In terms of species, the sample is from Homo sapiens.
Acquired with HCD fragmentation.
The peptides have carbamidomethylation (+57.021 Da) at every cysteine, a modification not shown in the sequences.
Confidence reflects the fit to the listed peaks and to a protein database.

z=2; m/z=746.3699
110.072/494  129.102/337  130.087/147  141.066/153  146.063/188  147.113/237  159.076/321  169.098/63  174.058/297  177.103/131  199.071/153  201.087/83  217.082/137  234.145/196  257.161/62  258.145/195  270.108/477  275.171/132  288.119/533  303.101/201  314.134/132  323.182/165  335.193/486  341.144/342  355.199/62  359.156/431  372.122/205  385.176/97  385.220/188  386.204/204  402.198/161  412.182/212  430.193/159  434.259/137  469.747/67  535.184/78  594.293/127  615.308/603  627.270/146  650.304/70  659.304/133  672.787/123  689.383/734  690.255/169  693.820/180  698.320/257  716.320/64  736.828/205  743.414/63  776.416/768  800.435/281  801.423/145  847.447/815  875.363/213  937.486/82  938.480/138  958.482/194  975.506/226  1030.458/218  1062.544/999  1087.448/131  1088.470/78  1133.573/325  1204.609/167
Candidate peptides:
- ASEAASQASPSAVTSK | very high, 99%
PTMs: none
Chemical formula: C60H102N18O26
Calculated mass: 1490.7213 Da
Mass error: +2.7 ppm
Cleavages seen: 12 of 15
Organism: Homo sapiens
Measured neutral mass: 1490.725 Da
Residues whose order the peaks leave open: A1-S2, P10-A12
Fragment annotation: 147.11 y1; 234.15 y2; 335.19 y3; 434.26 y4; 689.38 y7; 776.42 y8; 847.45 y9; 975.51 y10; 1062.54 y11; 1133.57 y12; 1204.61 y13; 159.08 b2; 288.12 b3; 359.16 b4; 430.19 b5; 716.32 b8; 129.10 y1-H2O; 130.09 y1-NH3; 958.48 y10-NH3; 594.29 y13-NH3(2+); 141.07 b2-H2O; 270.11 b3-H2O; 341.14 b4-H2O; 412.18 b5-H2O; 627.27 b7-H2O; 698.32 b8-H2O; 402.20 a5; 199.07 int. SE-H2O; 201.09 int. EA; 217.08 int. SE; 258.15 int. SAV; 355.20 int. PSAV